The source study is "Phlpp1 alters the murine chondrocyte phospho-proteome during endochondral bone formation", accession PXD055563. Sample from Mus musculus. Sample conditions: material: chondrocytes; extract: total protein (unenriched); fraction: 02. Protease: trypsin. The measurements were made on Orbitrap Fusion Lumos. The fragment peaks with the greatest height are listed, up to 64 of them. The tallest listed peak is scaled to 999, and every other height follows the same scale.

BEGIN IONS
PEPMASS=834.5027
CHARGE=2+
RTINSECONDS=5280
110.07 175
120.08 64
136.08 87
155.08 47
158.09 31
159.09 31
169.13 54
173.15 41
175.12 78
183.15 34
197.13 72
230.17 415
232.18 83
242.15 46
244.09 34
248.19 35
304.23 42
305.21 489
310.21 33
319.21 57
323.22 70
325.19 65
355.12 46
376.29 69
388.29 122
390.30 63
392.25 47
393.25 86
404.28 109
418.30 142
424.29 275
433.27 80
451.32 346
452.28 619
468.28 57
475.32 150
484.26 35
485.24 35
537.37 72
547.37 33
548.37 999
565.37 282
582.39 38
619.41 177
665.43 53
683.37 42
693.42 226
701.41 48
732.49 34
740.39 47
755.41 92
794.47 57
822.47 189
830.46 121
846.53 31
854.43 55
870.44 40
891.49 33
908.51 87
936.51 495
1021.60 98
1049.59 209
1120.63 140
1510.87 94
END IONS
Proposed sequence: [TMTpro]-FLQENLAPK[TMTpro]
Match confidence: 99%
Other contenders: none close
Modified residues: a TMTpro tag on the N-terminus and a TMTpro tag on K9
Precursor error: +0.3 ppm
Explained intensity: 62%
Backbone bonds with an ion: 8 of 8
From protein: Isovaleryl-CoA dehydrogenase, mitochondrial (Ivd, Q9JHI5)
Residues: 57-65
Order not shown by the fragments: none
Interpreted peaks:
  451.32 y1
  548.37 y2
  619.41 y3
  732.49 y4
  846.53 y5
  452.28 b1
  565.37 b2
  693.42 b3
  822.47 b4
  936.51 b5
  1049.59 b6
  1120.63 b7
  424.29 a1
  537.37 a2
  665.43 a3
  794.47 a4
  908.51 a5
  1021.60 a6
  242.15 int(LQ)
  244.09 int(EN)
  485.24 int(LQEN)
  120.08 immonium F
  305.21 whole tag